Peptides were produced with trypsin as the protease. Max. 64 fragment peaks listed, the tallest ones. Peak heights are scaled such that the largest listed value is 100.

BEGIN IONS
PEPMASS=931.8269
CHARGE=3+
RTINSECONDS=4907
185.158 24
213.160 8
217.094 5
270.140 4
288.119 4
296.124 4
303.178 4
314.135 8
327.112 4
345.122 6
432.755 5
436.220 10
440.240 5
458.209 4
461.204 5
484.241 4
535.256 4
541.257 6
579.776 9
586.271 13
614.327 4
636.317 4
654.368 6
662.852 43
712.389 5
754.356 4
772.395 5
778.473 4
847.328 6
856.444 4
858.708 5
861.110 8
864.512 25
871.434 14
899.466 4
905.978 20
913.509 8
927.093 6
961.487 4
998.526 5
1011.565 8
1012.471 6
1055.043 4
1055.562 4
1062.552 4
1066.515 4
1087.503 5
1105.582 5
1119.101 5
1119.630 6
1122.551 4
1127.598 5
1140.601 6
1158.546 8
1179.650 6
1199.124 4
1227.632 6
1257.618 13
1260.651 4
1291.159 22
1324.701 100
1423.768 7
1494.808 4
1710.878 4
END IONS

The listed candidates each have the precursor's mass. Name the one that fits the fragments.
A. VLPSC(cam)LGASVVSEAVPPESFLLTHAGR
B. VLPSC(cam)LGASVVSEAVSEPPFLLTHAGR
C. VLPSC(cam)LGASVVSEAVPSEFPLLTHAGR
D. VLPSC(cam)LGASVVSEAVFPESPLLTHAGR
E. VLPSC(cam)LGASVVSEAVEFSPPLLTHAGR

Answer: C (VLPSC(cam)LGASVVSEAVPSEFPLLTHAGR).

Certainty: 99%
Labelled peaks:
303.178  y3
440.240  y4
654.368  y6
864.512  y8
432.755  y8^2
1011.565  y9
1140.601  y10
614.327  y11^2
1324.701  y12
662.852  y12^2
1423.768  y13
712.389  y13^2
1494.808  y14
1710.878  y16
998.526  y19^2
1062.552  y21^2
1119.101  y22^2
1199.124  y23^2
1291.159  y25^2
861.110  y25^3
213.160  b2
288.119  internal SEA
296.124  internal PSE-18
314.135  internal PSE
327.112  internal PSC(cam)-18
345.122  internal PSC(cam)
458.209  internal LPSC(cam)
461.204  internal PSEF